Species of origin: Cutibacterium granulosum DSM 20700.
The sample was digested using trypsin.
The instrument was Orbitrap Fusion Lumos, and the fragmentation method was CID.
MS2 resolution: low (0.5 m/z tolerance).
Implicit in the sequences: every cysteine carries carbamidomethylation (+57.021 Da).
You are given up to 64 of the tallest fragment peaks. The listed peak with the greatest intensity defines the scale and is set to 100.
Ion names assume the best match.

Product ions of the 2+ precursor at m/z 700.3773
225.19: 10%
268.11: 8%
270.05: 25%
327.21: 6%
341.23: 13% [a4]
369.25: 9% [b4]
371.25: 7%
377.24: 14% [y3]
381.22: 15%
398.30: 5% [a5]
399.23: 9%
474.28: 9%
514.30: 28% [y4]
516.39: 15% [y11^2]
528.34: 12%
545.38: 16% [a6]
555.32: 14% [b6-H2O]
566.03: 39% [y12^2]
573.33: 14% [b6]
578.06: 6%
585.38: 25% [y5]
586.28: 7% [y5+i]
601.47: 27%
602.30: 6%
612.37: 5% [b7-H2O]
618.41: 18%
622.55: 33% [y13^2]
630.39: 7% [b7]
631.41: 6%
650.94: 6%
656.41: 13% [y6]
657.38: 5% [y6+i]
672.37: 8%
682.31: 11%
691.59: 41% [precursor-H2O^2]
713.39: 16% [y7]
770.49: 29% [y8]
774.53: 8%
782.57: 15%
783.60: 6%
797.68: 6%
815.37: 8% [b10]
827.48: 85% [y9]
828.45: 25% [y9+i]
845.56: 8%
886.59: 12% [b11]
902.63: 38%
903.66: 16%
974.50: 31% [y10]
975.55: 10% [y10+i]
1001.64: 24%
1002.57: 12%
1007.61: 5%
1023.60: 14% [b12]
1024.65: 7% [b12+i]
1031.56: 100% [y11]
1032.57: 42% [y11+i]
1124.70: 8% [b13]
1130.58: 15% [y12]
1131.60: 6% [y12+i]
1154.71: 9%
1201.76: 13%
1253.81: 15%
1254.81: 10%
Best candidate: GVLVGFGGGAAHTTR
Conf.: 99%
Mods: none
Elemental formula: C61H98N20O18
Error: +2.3 ppm
Intensity explained: 66%
Neutral mass: 1398.740 Da